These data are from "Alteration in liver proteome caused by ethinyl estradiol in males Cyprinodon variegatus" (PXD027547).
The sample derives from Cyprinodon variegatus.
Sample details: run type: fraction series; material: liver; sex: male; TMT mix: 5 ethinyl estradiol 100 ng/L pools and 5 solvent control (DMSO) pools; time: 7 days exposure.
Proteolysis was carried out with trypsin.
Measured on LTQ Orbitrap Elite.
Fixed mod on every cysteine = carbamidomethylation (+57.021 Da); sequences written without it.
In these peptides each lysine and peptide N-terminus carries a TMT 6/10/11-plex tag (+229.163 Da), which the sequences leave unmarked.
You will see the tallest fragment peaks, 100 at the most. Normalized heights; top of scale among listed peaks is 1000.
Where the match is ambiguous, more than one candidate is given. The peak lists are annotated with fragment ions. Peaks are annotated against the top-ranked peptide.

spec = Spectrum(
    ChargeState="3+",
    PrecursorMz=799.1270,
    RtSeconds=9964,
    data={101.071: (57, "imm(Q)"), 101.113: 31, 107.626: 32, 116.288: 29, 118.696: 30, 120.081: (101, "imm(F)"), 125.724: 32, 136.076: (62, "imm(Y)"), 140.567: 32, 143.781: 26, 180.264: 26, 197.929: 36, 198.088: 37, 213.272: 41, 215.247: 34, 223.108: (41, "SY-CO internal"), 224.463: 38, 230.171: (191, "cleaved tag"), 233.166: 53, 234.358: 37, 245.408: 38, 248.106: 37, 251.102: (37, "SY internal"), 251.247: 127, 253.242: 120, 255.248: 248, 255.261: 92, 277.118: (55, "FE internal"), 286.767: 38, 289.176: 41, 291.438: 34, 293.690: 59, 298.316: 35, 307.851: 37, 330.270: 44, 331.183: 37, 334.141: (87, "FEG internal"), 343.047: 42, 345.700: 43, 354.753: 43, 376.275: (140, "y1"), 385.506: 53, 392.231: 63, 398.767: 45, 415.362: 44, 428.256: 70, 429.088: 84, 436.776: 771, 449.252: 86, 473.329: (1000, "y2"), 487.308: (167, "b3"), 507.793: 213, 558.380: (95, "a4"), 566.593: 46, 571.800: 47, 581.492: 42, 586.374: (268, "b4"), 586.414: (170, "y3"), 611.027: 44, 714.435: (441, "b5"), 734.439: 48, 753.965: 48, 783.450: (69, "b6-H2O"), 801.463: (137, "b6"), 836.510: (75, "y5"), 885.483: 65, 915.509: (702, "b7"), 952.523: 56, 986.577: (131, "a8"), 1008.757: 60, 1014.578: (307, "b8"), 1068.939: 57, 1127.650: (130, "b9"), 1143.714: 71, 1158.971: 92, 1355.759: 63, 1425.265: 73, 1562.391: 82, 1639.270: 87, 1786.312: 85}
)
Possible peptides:
  IGSVQSNVIFEGVSYLPK | very high, 99%
PTMs: only the fixed ones
Mass error: +1.1 ppm
Species: Cyprinodon variegatus
Precursor neutral mass: 2394.359 Da
Residues the ladder does not order: I1-S3, F10-V13, S14-Y15